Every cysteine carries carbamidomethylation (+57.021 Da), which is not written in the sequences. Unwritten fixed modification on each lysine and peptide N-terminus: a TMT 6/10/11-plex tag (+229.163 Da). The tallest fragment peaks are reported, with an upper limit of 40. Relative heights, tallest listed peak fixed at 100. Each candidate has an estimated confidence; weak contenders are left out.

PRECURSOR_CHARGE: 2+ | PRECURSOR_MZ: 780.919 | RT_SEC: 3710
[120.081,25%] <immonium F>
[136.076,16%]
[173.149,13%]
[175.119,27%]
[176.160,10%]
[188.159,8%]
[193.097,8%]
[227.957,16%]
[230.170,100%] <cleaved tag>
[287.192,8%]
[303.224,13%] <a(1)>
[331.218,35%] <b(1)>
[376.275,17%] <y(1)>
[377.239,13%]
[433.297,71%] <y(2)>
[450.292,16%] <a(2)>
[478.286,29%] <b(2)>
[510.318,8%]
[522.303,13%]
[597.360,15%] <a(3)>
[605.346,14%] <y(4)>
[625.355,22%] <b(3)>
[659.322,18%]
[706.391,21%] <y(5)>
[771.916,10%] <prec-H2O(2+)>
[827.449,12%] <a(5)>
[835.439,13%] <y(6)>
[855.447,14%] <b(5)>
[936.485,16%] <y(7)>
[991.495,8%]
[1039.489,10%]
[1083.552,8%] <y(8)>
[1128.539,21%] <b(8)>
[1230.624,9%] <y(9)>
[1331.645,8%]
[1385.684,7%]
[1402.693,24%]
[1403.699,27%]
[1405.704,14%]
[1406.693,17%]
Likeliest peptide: TFFTETGN[+0.9840]GK, probability 0.99
Modified residues: deamidation on N8
Molecular formula: C65[13C]8H111N13[15N]2O22
Backbone bonds with an ion: 8 of 9
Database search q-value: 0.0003
Neutral mass: 1559.823 Da

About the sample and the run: The biological material was derived from Drosophila melanogaster. Proteins were cut into peptides with trypsin. MS/MS on Orbitrap Fusion, fragmentation by HCD.